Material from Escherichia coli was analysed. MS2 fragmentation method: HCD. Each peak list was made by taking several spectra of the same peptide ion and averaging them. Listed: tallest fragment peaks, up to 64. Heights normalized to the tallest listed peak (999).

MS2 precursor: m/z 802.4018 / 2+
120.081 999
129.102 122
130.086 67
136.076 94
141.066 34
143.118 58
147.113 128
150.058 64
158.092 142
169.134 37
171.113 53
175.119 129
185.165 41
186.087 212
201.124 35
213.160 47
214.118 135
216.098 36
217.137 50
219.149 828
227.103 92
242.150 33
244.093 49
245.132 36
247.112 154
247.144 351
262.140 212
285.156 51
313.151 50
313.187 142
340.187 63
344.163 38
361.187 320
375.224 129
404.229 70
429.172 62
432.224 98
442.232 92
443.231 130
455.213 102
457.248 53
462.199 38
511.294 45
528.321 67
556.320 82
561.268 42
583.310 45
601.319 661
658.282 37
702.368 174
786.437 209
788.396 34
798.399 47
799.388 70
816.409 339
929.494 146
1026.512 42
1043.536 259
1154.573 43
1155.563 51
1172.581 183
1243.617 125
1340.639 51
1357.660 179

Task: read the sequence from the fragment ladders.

A precursor at m/z 802.4018 with charge 2+ means a neutral mass of 1602.789 Da.

In the y series, reading runs from the C-terminus and begins at water plus a proton (19.018):
y1 147.113: +128.095 = K
y2 262.140: +115.027 = D
y3 375.224: +113.084 = L/I
y5 601.319: +226.095 = a gap that fits E + P (order open)
y6 702.368: +101.049 = T
y7 816.409: +114.041 = N
y8 929.494: +113.085 = L/I
y9 1043.536: +114.042 = N
y10 1172.581: +129.045 = E
y11 1243.617: +71.036 = A
y12 1357.660: +114.043 = N
The whole peptide (MH+) lies 246.14 above the last y ion, matching a gap that fits F + V (order open)

The b series is read from the N-terminus and starts from a proton (1.007):
b2 247.144: +246.137 = a gap that fits F + V (order open)
b3 361.187: +114.043 = N
b4 432.224: +71.037 = A
b5 561.268: +129.044 = E
b7 788.396: +227.128 = a gap that fits A + R, or L/I + N, or Q + V (order open)

Partial sequence: <246.137>NAENLNT<226.095>LDK. L is written for L/I.

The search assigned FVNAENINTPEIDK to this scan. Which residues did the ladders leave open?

The gap of 246.137 is FV, calculated 246.137.
The gap of 226.095 is PE, calculated 226.095.
Calculated mass 1602.789 Da; observed 1602.789 Da.

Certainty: very strong
Ion assignments: Imm-F at 120.08, y1-H2O at 129.10, y1-NH3 at 130.09, y1 at 147.11, int. NA-CO at 158.09, int. NA at 186.09, int. VN at 214.12, int. NT at 216.10, a2 at 219.15, int. PE at 227.10, int. EN at 244.09, b2 at 247.14, y2 at 262.14, int. VNA at 285.16, int. NTP at 313.15, int. PEI at 340.19, b3-NH3 at 344.16, b3 at 361.19, y3 at 375.22, a4 at 404.23, int. NAEN at 429.17, b4 at 432.22, int. NINT at 443.23, int. PEID at 455.21, b5 at 561.27, y5-H2O at 583.31, y5 at 601.32, b6-NH3 at 658.28, y6 at 702.37, b7 at 788.40, y7-H2O at 798.40, y7-NH3 at 799.39, y7 at 816.41, y8 at 929.49, y9-NH3 at 1026.51, y9 at 1043.54, y10-H2O at 1154.57, y10-NH3 at 1155.56, y10 at 1172.58, y11 at 1243.62, y12-NH3 at 1340.64, y12 at 1357.66